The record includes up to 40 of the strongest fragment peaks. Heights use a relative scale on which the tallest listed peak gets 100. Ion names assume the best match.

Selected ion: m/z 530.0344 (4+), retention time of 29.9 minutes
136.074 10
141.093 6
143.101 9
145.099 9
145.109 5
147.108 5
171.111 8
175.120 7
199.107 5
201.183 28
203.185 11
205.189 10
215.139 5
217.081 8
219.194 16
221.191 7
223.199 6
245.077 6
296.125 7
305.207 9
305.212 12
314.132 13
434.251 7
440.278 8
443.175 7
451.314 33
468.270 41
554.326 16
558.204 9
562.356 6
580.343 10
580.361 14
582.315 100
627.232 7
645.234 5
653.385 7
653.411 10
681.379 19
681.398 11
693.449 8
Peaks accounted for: y1 451.314, y2 580.361, y3 693.449, y5(2+) 440.278, b1 468.270, b2 582.315, b3 681.379, y2-18 562.356, a2 554.326, a3 653.385, internal PT-28 171.111, internal PT 199.107, internal TD 217.081, internal DE 245.077, internal PTD-18 296.125, internal PTD 314.132, internal PTDE 443.175, internal PTDED 558.204, internal PTDEDS 645.234, immonium Y 136.074, cleaved tag 305.212
Candidate peptides:
1. (+304.21)-YNVPTDEDSVLEK(+304.21) | 99%
Modifications: an iTRAQ 8-plex tag on the N-terminus and an iTRAQ 8-plex tag on K13 | Monoisotopic mass: 2116.1149 Da | Precursor error: -3.0 ppm | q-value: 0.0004 | Taxon: Felis catus

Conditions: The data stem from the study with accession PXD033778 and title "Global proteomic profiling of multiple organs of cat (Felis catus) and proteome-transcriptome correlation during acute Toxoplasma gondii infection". Organism: Felis catus. Tissue lysed in urea/thiourea, trypsin digestion, 8-plex iTRAQ labelling, SCX into 20 fractions, nanoLC on C18, TripleTOF 5600 data-dependent acquisition. Recorded for this sample: time: 7 days post-infection. Digestion: trypsin. Spectra were acquired on TripleTOF 5600.